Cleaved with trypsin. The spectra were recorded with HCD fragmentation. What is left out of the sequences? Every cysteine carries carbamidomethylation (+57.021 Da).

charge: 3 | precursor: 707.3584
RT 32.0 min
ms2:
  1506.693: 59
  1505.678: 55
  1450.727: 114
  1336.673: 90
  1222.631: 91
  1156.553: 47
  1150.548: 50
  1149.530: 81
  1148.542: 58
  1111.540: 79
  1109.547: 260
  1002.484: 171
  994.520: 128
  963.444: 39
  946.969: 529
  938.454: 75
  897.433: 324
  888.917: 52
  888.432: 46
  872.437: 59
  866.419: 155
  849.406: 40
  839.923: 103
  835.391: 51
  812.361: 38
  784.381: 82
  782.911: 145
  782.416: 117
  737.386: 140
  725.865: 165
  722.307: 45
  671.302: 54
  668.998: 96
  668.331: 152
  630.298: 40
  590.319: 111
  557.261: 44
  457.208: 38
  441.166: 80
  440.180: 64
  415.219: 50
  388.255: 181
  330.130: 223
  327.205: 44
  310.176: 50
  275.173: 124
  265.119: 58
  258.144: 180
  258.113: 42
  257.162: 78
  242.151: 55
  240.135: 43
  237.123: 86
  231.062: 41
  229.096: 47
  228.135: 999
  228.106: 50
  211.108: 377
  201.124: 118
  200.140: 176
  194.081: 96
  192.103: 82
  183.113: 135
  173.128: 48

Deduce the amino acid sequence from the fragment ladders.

With a charge of 3+, the precursor at m/z 707.3584 amounts to 2119.053 Da as a neutral molecule.

We read the y series from the C-terminus, starting from water plus a proton (19.018):
y2 275.173: +256.155 = possibly K + Q (order not shown)
y3 388.255: +113.082 = L/I
y5 590.319: +202.064 = possibly A + M, or D + S (order not shown)
y6 737.386: +147.067 = F
y7 866.419: +129.033 = E
y8 994.520: +128.101 = K
y9 1109.547: +115.027 = D
y10 1222.631: +113.084 = L/I
y11 1336.673: +114.042 = N
y12 1450.727: +114.054 = N
End of the y ladder to MH+: 669.33 = residues left unassigned

From a start of one proton (1.007), the b ions read from the N-terminal end:
b2 228.135: +227.128 = possibly A + R, or L/I + N, or Q + V (order not shown)
b3 327.205: +99.070 = V
b5 557.261: +230.056 = possibly D + D
b7 784.381: +227.120 = possibly A + R, or L/I + N, or Q + V (order not shown)

From b 557.261, y 1450.727 and the neutral mass: 113.08 = L/I

From these steps alone: {227.128}V{230.056}LNNLDKEF{202.064}L{256.155}. Mass does not tell L from I, so L stands for either.

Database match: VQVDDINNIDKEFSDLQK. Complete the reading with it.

- VQ: calculated 227.127, observed 227.128
- DD: calculated 230.054, observed 230.056
- SD: calculated 202.059, observed 202.064
- QK: calculated 256.154, observed 256.155
Calculated mass 2119.043 Da; observed 2119.053 Da.

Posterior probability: 0.99
Identified fragments:
a2	200.140
b2-NH3	211.108
b2	228.135
int(NN)	229.096
int(DD)	231.062
int(LQ)	242.151
y2-H2O	257.162
y2-NH3	258.144
y2	275.173
b3-NH3	310.176
b3	327.205
int(VDD)	330.130
y3	388.255
int(DINN)	457.208
b5	557.261
y5	590.319
y12++	725.865
y6	737.386
y13++	782.416
y13++ 13C	782.911
b7	784.381
y14++	839.923
y7-NH3	849.406
y7	866.419
y15-H2O++	888.432
y15-NH3++	888.917
y15++	897.433
y16-NH3++	938.454
y16++	946.969
y8	994.520
y17-NH3++	1002.484
y9	1109.547
y10	1222.631
y11	1336.673
y12	1450.727